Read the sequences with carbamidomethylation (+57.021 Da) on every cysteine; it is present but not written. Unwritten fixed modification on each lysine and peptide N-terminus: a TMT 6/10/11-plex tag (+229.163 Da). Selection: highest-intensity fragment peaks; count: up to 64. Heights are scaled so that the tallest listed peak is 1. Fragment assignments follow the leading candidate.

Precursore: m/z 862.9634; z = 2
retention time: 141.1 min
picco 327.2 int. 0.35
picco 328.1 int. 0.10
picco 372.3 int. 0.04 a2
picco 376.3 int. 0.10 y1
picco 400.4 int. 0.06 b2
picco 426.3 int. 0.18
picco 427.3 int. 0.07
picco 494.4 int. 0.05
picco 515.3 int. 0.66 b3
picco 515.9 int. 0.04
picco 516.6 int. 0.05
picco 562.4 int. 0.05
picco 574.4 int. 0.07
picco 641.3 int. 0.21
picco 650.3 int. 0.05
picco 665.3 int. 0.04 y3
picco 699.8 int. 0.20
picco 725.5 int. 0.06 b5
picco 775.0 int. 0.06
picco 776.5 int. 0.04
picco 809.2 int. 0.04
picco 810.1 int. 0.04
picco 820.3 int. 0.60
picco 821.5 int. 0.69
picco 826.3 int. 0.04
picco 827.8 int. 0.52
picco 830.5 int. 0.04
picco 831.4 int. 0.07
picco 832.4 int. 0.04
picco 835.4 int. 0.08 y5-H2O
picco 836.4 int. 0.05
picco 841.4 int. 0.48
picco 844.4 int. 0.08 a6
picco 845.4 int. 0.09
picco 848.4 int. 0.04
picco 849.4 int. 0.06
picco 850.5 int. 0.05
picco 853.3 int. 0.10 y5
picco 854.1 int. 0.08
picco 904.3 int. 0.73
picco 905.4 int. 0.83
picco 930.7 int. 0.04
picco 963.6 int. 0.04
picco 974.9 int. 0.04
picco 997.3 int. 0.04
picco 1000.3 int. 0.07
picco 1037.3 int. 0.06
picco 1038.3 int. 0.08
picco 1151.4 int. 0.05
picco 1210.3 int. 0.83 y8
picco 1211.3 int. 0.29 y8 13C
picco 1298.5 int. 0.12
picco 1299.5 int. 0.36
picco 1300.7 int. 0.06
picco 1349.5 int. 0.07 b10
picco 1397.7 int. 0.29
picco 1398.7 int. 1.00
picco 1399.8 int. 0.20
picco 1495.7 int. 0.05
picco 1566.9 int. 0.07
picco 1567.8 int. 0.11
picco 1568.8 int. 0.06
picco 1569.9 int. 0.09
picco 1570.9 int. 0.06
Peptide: GLDPLFGMCEK
ID confidence: 0.95
Molecular formula: C71[13C]8H127N15[15N]2O21S2 | Monoisotopic mass: 1723.9043 Da | Precursor mass error: +4.6 ppm | Share of listed intensity explained: 21% | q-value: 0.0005 | Protein: Integrator complex subunit 4 (INTS4, Q96HW7) | Position in protein: 743-753 | Species: Homo sapiens | Observed mass: 1723.912 Da | Residues the ladder does not order: G1-L2, P4-L5, G7-M8, C9-E10

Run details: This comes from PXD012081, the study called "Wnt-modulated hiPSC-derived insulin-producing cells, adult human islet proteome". The sample analysed here came from Homo sapiens. Proteolytic enzyme: trypsin. Mass spectrometer: Orbitrap Fusion. Fragmentation method: CID. Fragment masses are of low resolution, good to about 0.5 m/z.